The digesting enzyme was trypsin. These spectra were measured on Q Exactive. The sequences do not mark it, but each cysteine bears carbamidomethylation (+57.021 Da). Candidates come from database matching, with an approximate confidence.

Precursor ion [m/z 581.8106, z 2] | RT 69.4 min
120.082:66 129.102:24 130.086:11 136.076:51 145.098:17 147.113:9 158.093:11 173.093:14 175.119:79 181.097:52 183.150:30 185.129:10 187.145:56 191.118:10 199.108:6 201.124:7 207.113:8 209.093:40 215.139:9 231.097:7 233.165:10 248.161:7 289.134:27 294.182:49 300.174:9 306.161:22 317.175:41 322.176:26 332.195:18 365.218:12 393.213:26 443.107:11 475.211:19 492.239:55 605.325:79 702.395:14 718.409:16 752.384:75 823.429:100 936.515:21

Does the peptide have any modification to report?
No reportable modification.

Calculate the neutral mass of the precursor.
Neutral mass = 2 × (m/z − 1.00728) = 1161.607 Da.

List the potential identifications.
EPIAFIWMR
Probability: 99%

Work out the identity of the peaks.
823.429 -> y6 | 605.325 -> y4 | 175.119 -> y1 | 120.082 -> imm F | 492.239 -> y3 | 209.093 -> b2-H2O | 289.134 -> y2-NH3 | 322.176 -> b3-H2O | 393.213 -> b4-H2O | 306.161 -> y2 | 936.515 -> y7 | 475.211 -> y3-NH3 | 332.195 -> int(IAF) | 158.093 -> y1-NH3 | 185.129 -> int(IA) | 300.174 -> int(IW) | 199.108 -> a2

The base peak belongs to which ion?
That's y6 at m/z 823.429, in other words the last 6 residues (AFIWMR), charge 1+.

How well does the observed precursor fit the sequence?
The expected m/z is 581.8075, making the error +5.3 ppm.